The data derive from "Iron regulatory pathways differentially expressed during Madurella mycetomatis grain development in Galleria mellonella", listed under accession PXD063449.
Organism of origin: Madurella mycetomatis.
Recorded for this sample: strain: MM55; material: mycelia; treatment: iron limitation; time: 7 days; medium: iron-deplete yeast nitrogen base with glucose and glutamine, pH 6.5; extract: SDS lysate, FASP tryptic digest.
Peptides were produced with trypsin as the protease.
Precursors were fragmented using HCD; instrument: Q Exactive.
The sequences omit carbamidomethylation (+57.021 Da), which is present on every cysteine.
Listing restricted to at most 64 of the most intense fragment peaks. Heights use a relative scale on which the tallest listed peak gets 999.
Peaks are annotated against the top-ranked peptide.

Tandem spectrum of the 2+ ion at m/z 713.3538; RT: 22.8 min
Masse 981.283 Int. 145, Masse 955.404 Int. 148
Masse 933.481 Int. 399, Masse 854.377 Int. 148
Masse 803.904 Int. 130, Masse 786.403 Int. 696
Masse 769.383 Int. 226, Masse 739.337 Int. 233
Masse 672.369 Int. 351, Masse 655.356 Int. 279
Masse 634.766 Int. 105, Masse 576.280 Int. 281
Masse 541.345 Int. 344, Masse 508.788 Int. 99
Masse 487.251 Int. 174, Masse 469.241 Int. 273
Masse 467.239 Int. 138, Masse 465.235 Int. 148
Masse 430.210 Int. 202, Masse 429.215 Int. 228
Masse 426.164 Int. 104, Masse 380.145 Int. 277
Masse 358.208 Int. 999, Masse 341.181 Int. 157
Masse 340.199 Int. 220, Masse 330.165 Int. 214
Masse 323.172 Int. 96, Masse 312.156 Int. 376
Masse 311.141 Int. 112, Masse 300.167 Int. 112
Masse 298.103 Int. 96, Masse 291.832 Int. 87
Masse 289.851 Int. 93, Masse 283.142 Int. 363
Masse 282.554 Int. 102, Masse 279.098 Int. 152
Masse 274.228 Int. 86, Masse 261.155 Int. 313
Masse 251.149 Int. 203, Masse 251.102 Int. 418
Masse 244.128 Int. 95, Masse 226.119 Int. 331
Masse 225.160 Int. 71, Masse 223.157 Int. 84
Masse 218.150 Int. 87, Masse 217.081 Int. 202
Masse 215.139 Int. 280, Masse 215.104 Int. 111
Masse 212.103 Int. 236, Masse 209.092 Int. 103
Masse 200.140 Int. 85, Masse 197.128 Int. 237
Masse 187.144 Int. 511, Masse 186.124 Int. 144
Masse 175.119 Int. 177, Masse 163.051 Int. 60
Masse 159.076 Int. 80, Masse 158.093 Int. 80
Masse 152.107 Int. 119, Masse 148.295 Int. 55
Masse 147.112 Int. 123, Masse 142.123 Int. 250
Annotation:
147.112 y1
261.155 y2
358.208 y3
487.251 y4
672.369 y6
786.403 y7
933.481 y8
467.239 y8^2
215.139 b2
330.165 b3
244.128 y2-NH3
340.199 y3-H2O
341.181 y3-NH3
469.241 y4-H2O
769.383 y7-NH3
197.128 b2-H2O
312.156 b3-H2O
187.144 a2
186.124 int GK
212.103 int PN
217.081 int TD
251.102 int DY-CO
279.098 int DY
283.142 int YF-CO
300.167 int NGK
311.141 int YF
380.145 int TDY
426.164 int DYF
Likeliest peptide: ITDYFNGKEPNK
Probability: 0.99
Next best: none in contention
Formula: C64H96N16O21
Mass error: -0.4 ppm
Intensity explained: 62%
Species: Madurella mycetomatis
Specificity: one end was not made by the enzyme
Residues the ladder does not order: I1-T2, G7-K8